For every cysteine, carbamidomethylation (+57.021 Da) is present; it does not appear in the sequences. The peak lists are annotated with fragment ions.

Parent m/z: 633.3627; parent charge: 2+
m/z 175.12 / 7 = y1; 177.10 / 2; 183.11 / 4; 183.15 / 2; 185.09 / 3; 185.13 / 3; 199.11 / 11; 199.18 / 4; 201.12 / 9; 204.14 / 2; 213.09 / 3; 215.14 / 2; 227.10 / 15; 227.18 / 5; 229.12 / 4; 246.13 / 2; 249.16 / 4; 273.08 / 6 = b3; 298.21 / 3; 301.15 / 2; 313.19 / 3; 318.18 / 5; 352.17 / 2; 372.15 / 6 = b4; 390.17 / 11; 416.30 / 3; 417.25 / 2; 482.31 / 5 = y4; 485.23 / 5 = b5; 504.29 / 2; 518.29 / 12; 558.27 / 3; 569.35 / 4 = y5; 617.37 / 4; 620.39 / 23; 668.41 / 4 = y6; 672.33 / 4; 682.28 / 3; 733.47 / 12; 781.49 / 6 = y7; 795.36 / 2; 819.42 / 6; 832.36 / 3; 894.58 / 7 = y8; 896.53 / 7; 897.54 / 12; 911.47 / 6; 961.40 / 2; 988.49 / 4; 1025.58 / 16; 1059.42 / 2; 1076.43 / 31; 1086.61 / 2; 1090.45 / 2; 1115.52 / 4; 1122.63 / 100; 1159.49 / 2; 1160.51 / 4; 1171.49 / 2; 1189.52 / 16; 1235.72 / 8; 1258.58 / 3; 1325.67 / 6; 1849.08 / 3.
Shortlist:
  (+43.01)-GDGVILVSPPLR, 0.40

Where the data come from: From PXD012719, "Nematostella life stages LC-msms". The sample under study is from Nematostella vectensis. Proteolysis was carried out with trypsin. The measurements were made on Q Exactive. The peak lists were processed by MaxQuant, which moves fragments of known charge to their 1+ m/z.